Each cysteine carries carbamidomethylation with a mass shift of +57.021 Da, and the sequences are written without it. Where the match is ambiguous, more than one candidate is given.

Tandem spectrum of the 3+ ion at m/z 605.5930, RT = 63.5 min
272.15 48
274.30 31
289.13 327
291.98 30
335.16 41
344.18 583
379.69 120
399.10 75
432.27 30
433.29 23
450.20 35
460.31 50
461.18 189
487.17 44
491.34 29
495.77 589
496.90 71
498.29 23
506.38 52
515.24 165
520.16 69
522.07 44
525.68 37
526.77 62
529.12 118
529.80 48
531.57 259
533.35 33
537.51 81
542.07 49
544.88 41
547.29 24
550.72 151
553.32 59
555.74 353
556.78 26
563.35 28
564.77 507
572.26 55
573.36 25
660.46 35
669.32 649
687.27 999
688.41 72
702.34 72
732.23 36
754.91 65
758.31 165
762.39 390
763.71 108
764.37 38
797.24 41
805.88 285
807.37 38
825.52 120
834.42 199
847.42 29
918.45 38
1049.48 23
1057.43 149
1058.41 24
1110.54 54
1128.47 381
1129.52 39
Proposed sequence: FGSWMTDPLAPEGDNR + a sodium ion in place of a proton (+21.982 Da) (site open) (prob. 0.90)
Annotated peaks:
m/z 272.15: y_2-NH3
m/z 289.13: y_2
m/z 344.18: y_6++
m/z 379.69: y_7++
m/z 450.20: a_4
m/z 461.18: y_4
m/z 529.12: b_9++
m/z 553.32: y_10++
m/z 555.74: b_10-H2O++
m/z 564.77: b_10++
m/z 572.26: y_5-H2O
m/z 573.36: y_5-H2O isotope
m/z 669.32: y_12++
m/z 687.27: y_6
m/z 688.41: y_6 isotope
m/z 758.31: y_7
m/z 762.39: y_13++
m/z 763.71: b_14++
m/z 805.88: y_14++
m/z 825.52: y_15-H2O++
m/z 834.42: y_15++
m/z 847.42: b_7
m/z 1057.43: b_9
m/z 1058.41: b_9 isotope
m/z 1128.47: b_10
m/z 1129.52: b_10 isotope

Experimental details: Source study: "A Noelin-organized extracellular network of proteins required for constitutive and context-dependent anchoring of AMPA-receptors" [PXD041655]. The study's record names Mus musculus and Rattus norvegicus. Conditions of this sample: method: Orbitrap Elite, nanoLC-MS/MS, CID top-10, positive; genotype: wild type; treatment: affinity purification with anti-His-tag antibody. Cleaved with trypsin. Fragmentation = CID. Fragment m/z values are accurate only to about 0.5.